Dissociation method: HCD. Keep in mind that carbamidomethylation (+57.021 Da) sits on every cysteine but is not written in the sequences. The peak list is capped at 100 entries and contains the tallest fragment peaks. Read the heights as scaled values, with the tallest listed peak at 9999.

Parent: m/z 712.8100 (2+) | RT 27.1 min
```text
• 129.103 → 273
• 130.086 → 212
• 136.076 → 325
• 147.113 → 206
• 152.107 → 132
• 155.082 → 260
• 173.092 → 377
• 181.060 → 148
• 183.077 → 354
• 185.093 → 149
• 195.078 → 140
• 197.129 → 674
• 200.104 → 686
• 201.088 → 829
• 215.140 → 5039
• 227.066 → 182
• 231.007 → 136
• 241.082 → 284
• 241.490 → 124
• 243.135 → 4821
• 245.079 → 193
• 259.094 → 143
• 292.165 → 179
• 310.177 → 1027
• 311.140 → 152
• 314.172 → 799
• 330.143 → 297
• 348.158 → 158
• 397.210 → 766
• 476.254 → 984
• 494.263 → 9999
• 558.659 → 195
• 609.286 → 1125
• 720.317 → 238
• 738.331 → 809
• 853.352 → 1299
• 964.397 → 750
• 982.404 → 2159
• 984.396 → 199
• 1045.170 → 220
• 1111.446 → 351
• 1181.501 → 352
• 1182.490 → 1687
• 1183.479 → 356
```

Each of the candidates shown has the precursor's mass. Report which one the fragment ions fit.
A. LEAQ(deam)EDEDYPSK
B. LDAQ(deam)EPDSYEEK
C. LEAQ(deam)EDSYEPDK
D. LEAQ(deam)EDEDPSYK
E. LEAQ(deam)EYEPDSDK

LEAQ(deam)EDEDPSYK, candidate D.

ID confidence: secure
Annotated peaks: 129.103 (y1-18), 130.086 (y1-17), 136.076 (Imm-Y), 147.113 (y1), 173.092 (internal EA-28), 183.077 (internal EA-18), 185.093 (internal PS), 201.088 (internal EA), 215.140 (a2), 227.066 (internal ED-18), 241.082 (internal Q(deam)E-18), 243.135 (b2), 245.079 (internal ED), 259.094 (internal Q(deam)E), 292.165 (y2-18), 310.177 (y2), 314.172 (b3), 330.143 (internal PSY-18), 348.158 (internal PSY), 397.210 (y3), 476.254 (y4-18), 494.263 (y4), 609.286 (y5), 720.317 (y6-18), 738.331 (y6), 853.352 (y7), 964.397 (y8-18), 982.404 (y8), 1111.446 (y9), 1182.490 (y10)